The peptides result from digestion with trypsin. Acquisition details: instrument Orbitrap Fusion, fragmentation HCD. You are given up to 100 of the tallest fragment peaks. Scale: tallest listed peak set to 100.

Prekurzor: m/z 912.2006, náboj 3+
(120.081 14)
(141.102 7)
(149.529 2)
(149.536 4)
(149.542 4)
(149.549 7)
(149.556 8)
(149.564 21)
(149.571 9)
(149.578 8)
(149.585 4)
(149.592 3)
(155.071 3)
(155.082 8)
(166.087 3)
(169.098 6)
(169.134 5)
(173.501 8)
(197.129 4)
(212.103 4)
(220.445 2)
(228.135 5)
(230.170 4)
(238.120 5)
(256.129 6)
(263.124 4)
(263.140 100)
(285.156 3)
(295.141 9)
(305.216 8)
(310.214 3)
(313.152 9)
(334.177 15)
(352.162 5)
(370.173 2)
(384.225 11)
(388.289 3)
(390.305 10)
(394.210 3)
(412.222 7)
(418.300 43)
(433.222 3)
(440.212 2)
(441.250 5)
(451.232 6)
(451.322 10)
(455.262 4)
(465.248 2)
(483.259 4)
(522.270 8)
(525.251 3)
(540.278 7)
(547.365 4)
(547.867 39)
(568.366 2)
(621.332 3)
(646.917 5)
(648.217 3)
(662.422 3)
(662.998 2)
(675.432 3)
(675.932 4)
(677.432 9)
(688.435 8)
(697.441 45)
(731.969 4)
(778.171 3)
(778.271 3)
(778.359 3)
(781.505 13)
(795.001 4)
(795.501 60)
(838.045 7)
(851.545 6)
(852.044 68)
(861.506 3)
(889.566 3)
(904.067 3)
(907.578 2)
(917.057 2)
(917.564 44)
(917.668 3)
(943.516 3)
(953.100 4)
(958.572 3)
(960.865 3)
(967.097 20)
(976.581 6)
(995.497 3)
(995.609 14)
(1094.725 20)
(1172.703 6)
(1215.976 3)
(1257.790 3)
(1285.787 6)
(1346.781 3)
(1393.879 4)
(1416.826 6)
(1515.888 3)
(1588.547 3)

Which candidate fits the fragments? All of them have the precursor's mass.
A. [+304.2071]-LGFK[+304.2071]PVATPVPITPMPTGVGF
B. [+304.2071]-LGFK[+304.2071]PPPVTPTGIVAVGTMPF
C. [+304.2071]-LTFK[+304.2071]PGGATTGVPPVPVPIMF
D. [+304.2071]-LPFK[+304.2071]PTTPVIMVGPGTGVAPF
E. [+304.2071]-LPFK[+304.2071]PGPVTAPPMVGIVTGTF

Best fit: D
The b and y ions that match come to 2 for A, 3 for B, 2 for C, 15 for D and 5 for E.

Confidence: confident
Peak annotations: {"y1": 166.09, "y2": 263.14, "y3": 334.18, "b1": 418.30, "b3": 662.42, "b4": 1094.73, "b4^2": 547.87, "b6^2": 646.92, "b7": 1393.88, "b7^2": 697.44, "b9^2": 795.50, "b10^2": 852.04, "b11^2": 917.56, "b12^2": 967.10, "b13^2": 995.61, "b7-18^2": 688.44, "a1": 390.31, "internal-AP-28": 141.10, "internal-GP": 155.08, "internal-AP": 169.10, "internal-PV-28": 169.13, "internal-PV": 197.13, "internal-GPG": 212.10, "internal-GVA": 228.14, "internal-PGT-18": 238.12, "internal-PGT": 256.13, "internal-PVI": 310.21, "internal-GPGT": 313.15, "internal-PGTGV": 412.22, "internal-PGTGVA": 483.26, "internal-PFK[+304.2071]": 677.43, "internal-PFK[+304.2071]PTT": 976.58, "Imm-F": 120.08, "whole tag": 305.22}